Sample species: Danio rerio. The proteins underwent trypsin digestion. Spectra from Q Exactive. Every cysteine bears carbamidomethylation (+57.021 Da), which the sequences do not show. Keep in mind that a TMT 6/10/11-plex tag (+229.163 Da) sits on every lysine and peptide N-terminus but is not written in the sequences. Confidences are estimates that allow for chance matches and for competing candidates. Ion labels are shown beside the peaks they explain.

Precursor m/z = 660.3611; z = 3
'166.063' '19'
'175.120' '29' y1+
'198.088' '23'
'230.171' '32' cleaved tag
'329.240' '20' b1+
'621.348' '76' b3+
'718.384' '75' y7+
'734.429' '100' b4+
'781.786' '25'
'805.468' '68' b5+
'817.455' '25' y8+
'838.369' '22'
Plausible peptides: {"VYELAAGGTAVGTGLNTR": "90%"}
Modifications: only the fixed ones
Precursor mass error: -3.6 ppm
Bond coverage: 7 of 17
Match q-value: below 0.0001
Protein match: Fumarate hydratase, mitochondrial (fh, Q7SX99)
Protein positions: 268-285
Species: Danio rerio
Measured neutral mass: 1978.061 Da
Residues whose order the peaks leave open: Y2-E3, A6-A10, G12-T17